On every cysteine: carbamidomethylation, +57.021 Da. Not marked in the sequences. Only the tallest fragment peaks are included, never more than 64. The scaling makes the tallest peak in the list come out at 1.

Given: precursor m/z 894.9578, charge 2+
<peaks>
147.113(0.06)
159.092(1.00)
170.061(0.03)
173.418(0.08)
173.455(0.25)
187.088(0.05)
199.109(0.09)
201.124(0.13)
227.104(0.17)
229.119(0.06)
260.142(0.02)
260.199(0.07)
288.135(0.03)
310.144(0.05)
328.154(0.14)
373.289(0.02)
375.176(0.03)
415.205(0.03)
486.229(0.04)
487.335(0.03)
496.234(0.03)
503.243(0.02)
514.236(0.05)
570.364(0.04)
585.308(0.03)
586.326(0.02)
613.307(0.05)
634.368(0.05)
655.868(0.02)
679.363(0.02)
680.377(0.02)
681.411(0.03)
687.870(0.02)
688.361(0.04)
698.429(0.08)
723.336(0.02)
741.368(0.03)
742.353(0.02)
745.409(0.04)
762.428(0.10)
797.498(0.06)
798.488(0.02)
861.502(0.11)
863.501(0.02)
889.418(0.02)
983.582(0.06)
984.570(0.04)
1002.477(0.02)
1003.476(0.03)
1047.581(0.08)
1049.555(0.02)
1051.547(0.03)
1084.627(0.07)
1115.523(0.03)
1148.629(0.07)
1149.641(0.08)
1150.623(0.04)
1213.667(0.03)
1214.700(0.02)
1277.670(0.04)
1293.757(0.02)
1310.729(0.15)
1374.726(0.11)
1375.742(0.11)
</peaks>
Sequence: DLWPETWVQM[Oxidation]NIIK, probability 99%
Modifications: oxidation on M10
Chemical formula: C83H125N19O23S
Explained intensity: 73%
Backbone bonds with an ion: 12 of 13
From protein: Glycosyltransferase, group 1 family protein (HMPREF0397_1952, D5RFG7)
Taxon: Fusobacterium nucleatum
Order not fixed by the main ion series: D1-L2
Peak labels:
- W immonium, 159.092
- int. PE, 227.104
- y(11)-CH4SO, 1310.729
- int. PET, 328.154
- a(2), 201.124
- y(7), 861.502
- y(11), 1374.726
- y(6), 762.428
- int. PE-CO, 199.109
- y(8), 1047.581
- y(6)-CH4SO, 698.429
- y(9) iso1, 1149.641
- y(9), 1148.629
- y(9)-CH4SO, 1084.627
- y(2), 260.199
- y(1), 147.113
- y(7)-CH4SO, 797.498
- b(2), 229.119
- y(8)-CH4SO, 983.582
- y(5), 634.368
- int. PET-H2O, 310.144
- int. WPET, 514.236
- int. PETWV, 613.307
- y(10), 1277.670
- y(6)-NH3, 745.409
- int. PETWVQ, 741.368
- int. VQM[Oxidation], 375.176
- y(10)-CH4SO, 1213.667
- b(3), 415.205
- y(4), 487.335
- y(11)-NH3++, 679.363
- y(11)++, 687.870
- y(3), 373.289
- b(6), 742.353
- y(11)-CH4SO++, 655.868

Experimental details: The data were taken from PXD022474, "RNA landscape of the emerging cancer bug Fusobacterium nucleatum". The sample under study is from Fusobacterium nucleatum subsp. nucleatum ATCC 23726. Conditions of this sample: strain: ATCC 23726. Peptides were produced with trypsin as the protease. Instrument: Orbitrap Fusion, HCD.